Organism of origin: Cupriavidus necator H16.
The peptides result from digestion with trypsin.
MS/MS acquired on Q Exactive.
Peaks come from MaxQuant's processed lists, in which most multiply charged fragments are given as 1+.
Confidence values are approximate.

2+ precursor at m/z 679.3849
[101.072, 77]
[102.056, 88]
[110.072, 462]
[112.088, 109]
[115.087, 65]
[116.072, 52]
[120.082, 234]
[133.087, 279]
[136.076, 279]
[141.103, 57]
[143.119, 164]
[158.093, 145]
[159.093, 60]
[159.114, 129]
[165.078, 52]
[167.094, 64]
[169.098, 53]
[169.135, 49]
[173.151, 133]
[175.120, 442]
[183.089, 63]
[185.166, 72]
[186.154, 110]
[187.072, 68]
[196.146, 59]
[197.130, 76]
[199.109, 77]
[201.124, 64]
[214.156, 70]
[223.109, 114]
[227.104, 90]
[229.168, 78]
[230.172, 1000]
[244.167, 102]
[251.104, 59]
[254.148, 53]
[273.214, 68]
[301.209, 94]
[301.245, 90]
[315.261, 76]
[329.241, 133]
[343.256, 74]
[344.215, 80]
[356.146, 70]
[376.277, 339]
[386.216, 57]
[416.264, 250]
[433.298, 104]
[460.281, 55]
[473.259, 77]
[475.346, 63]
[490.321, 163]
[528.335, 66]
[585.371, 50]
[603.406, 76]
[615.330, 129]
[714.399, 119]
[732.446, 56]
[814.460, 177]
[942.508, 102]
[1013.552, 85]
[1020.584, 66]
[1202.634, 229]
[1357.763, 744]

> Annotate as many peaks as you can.
230.172 = tag ion; 1357.763 = parent; 175.120 = y1; 416.264 = y4; 158.093 = y1-NH3; 615.330 = b4; 714.399 = b5; 112.088 = immonium R-NH3; 942.508 = b7; 102.056 = immonium E; 1013.552 = b8; 344.215 = b1; 473.259 = b2

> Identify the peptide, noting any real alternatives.
[+229.1629]-NEAAVIDAIGR
Confidence in the match: 0.99
Runners-up: n/a

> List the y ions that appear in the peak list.
y1 and y4.

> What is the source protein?
Dipeptidase (E6A55_24745, A0AAE5ZIC0), residues 99 to 109; the same sequence is also encoded elsewhere (other genes: 1).

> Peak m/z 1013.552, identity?
m/z: 1013.552 | Ion: b8 | Description: the first 8 residues (NEAAVIDA), charge 1+

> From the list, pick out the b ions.
b1, b2, b4, b5, b7 and b8.